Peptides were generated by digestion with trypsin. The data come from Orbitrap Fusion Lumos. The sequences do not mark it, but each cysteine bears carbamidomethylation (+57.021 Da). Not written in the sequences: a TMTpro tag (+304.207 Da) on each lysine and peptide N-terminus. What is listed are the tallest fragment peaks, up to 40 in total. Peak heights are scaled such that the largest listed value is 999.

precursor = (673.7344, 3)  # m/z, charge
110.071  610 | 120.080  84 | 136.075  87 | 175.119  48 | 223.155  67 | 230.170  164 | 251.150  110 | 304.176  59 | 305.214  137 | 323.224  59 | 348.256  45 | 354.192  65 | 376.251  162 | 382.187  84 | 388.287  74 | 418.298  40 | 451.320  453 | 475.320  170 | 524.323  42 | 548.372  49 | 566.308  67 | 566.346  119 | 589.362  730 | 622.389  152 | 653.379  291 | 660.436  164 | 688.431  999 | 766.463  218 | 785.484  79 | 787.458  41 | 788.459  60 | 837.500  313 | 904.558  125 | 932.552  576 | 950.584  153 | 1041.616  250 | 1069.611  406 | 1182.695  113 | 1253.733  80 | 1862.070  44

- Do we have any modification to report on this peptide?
  No, there is none to report.

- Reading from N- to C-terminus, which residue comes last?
  Residue: lysine (K).

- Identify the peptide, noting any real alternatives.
  AVNVPFHLALSDK, probability 0.99

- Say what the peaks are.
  {"imm H": 110.071, "imm F": 120.080, "int HL-28": 223.155, "int HL": 251.150, "whole tag": 305.214, "a1": 348.256, "b1": 376.251, "int PFH": 382.187, "y1": 451.320, "b2": 475.320, "int PFHLA": 566.308, "y2": 566.346, "b3": 589.362, "y3": 653.379, "a4": 660.436, "b4": 688.431, "y4": 766.463, "b5": 785.484, "y5": 837.500, "a6": 904.558, "b6": 932.552, "y6": 950.584, "a7": 1041.616, "b7": 1069.611, "b8": 1182.695, "b9": 1253.733}

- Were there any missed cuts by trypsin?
  Missed sites: 0.

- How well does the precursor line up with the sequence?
  Theoretical m/z = 673.7343, thus error = +0.2 ppm.

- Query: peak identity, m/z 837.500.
  The peak at m/z 837.500 comes from y5, that is, the last 5 residues (ALSDK), charge 1+.

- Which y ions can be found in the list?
  y1, y2, y3, y4, y5 and y6.